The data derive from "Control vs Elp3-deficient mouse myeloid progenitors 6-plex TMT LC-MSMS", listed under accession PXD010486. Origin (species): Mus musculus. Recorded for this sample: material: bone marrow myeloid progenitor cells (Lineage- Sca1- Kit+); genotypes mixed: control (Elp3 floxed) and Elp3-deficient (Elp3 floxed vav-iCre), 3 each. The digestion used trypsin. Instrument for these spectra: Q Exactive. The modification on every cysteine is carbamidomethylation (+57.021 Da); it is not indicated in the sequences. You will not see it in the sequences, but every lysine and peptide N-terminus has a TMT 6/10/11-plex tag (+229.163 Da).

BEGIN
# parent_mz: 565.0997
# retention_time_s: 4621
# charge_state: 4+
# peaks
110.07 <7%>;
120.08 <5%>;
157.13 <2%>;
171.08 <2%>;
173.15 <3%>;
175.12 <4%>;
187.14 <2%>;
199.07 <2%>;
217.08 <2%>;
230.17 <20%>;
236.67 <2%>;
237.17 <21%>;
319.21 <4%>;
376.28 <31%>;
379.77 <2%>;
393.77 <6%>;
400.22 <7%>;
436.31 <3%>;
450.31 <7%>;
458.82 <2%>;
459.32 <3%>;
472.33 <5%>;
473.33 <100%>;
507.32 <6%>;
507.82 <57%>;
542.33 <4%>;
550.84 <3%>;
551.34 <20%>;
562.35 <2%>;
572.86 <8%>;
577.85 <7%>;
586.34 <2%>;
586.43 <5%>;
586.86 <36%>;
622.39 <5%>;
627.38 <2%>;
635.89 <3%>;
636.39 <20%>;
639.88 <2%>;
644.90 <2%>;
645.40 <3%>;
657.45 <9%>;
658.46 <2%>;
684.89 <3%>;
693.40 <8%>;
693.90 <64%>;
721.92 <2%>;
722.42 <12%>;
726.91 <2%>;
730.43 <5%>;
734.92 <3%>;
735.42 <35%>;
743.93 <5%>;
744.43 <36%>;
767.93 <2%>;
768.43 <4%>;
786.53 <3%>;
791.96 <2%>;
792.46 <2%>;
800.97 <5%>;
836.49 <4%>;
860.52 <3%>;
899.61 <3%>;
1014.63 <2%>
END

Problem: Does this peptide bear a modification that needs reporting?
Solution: Yes. To report: deamidation on N5.

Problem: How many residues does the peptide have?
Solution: The peptide has 15 residues.

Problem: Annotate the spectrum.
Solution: 376.28: y1+ | 473.33: y2+ | 237.17: y2++ | 657.45: y4+ | 658.46: b2+ | 786.53: b3+ | 393.77: b3++ | 899.61: b4+ | 450.31: b4++ | 1014.63: b5+ | 507.82: b5++ | 551.34: b6++ | 586.86: b7++ | 636.39: b8++ | 693.90: b9++ | 744.43: b10++ | 800.97: b11++ | 836.49: b12++ | 542.33: b6-H2O++ | 577.85: b7-H2O++ | 627.38: b8-H2O++ | 684.89: b9-H2O++ | 735.42: b10-H2O++ | 791.96: b11-H2O++ | 792.46: b11-NH3++ | 199.07: int. DT-H2O | 217.08: int. DT | 230.17: whole tag

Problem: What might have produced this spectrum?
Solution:
* KAQLN[Deamidated]SAVDTIALPK | 99%

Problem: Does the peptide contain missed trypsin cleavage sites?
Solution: Missed sites: 1, after K1.

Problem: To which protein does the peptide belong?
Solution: Mast cell protease 8 (Mcpt8, P43430), residues 116 to 130.

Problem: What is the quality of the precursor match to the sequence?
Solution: The calculated m/z is 565.0988, so the error is +1.6 ppm.

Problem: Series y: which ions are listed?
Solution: y1, y2 and y4.